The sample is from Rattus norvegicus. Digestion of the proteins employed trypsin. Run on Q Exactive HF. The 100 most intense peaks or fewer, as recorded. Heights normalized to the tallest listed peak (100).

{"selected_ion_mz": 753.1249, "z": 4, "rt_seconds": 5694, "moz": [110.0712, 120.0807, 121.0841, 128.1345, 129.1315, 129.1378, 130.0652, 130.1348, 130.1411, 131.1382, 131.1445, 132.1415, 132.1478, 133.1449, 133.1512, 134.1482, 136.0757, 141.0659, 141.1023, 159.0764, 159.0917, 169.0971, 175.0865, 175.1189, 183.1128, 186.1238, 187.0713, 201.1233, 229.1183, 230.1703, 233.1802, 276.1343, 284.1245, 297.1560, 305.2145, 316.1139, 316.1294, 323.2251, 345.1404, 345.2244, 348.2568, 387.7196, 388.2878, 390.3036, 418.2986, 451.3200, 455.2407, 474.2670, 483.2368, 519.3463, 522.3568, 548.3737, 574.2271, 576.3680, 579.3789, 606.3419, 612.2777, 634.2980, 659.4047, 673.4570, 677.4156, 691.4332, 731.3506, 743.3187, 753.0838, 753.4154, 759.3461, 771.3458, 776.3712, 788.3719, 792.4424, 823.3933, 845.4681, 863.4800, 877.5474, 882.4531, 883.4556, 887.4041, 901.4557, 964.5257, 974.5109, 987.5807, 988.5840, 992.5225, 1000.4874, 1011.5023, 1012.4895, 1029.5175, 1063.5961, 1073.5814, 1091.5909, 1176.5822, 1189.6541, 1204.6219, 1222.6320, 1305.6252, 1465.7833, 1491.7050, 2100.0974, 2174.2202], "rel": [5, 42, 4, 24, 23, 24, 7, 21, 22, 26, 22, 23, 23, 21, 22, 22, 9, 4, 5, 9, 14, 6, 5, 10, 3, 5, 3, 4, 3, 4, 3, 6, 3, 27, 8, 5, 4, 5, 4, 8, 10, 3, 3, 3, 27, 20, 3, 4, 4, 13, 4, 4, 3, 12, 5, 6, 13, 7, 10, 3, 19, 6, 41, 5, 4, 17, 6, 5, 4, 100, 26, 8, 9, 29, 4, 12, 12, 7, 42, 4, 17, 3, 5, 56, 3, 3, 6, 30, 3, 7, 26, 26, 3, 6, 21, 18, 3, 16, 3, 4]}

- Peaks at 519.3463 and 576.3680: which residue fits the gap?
  The distance between the peaks is 57.0217, which fits the residue mass of glycine (G), 57.0215.

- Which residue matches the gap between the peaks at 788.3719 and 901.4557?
  Between the peaks lies a gap of 113.0838, matching leucine or isoleucine (L/I), for which the residue mass is 113.0841.

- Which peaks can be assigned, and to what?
  788.3719,y7+
992.5225,b7+
120.0807,immonium F
901.4557,y8+
731.3506,y6+
1029.5175,y9+
863.4800,b6+
418.2986,b1+
297.1560,internal-PAQ
792.4424,b5+
1091.5909,b8+
131.1382,tag reporter
1176.5822,y10+
128.1345,tag reporter
129.1378,tag reporter
132.1478,tag reporter
132.1415,tag reporter
129.1315,tag reporter
133.1512,tag reporter
130.1411,tag reporter
131.1445,tag reporter
134.1482,tag reporter
130.1348,tag reporter
1222.6320,b9+
133.1449,tag reporter
677.4156,b4+
1305.6252,y11+
974.5109,b7-H2O+
1491.7050,y12+
159.0917,immonium W
519.3463,b2+
612.2777,internal-PAQWE
576.3680,b3+
659.4047,b4-H2O+
175.1189,y1+
845.4681,b6-H2O+
159.0764,internal-TG
345.2244,y3+
305.2145,intact tag
634.2980,y5+
1073.5814,b8-H2O+
169.0971,internal-PA
1012.4895,y9-NH3+
759.3461,internal-PAQWEF
1204.6219,b9-H2O+
276.1343,internal-FQ
771.3458,y7-NH3+
316.1139,internal-N[+0.9840]AE
141.1023,internal-PA-CO
483.2368,internal-PAQW
141.0659,internal-TG-H2O
345.1404,internal-GTN[+0.9840]A
474.2670,y4+
548.3737,a3+
316.1294,internal-WE
964.5257,a7+
121.0841,immonium F 13C
201.1233,internal-EV-CO
1011.5023,y9-H2O+
390.3036,a1+
229.1183,internal-EV
187.0713,internal-N[+0.9840]A
1000.4874,y17-H2O++
1063.5961,a8+

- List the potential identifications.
  [+304.2071]-ITGTN[+0.9840]AEVMPAQWEFQIGPC[+57.0215]EGIR
Confidence in the match: 99%
Close rivals: -

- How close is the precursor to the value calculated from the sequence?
  Error +0.3 ppm vs. calculated m/z 753.1247.

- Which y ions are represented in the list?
  y1, y3, y4, y5, y6, y7, y8, y9, y10, y11 and y12.